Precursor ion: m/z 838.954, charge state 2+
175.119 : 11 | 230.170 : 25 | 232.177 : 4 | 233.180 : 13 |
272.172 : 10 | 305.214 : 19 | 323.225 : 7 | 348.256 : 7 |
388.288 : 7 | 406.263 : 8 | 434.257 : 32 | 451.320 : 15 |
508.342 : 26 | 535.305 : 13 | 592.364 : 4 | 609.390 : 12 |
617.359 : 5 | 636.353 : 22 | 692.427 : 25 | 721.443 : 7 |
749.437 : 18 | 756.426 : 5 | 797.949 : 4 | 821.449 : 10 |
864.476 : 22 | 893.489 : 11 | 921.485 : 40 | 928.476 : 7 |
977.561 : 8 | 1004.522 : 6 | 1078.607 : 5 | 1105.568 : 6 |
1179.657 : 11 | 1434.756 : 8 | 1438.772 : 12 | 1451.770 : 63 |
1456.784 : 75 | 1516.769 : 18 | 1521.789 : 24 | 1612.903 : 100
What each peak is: 305.214 is whole tag, 406.263 is a1, 434.257 is b1, 451.320 is y1, 508.342 is y2, 535.305 is b2, 592.364 is y3-NH3, 609.390 is y3, 636.353 is b3, 692.427 is y4-CH4SO, 721.443 is a4, 749.437 is b4, 756.426 is y4, 864.476 is y6-CH4SO, 893.489 is a6, 921.485 is b6, 928.476 is y6, 977.561 is y7-CH4SO, 1004.522 is b7-CH4SO, 1078.607 is y8-CH4SO, 1105.568 is b8-CH4SO, 1179.657 is y9-CH4SO
Top hit: (+304.21)-ETTLGDM(+15.99)TGK(+304.21) 0.99
Mods: a TMTpro tag on the N-terminus, oxidation on M7 and a TMTpro tag on K10 | Molecular formula: C58[13C]14H123N13[15N]4O25S | Explained intensity: 44% | Cleavages seen: 8 of 9 | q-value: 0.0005 | Protein: Phosphatidylinositol-glycan-specific phospholipase D (GPLD1, P80108) | Location: 765-774 | Taxon: Homo sapiens | Observed mass: 1675.893 Da | Residues the ladder does not order: G5-D6

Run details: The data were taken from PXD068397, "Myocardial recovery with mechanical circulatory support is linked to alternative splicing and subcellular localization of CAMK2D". The origin of the sample is Homo sapiens. Proteins were proteolysed with trypsin. Note that the instrument was Q Exactive HF-X. Charge deconvolution was applied to those fragments whose charge was readable.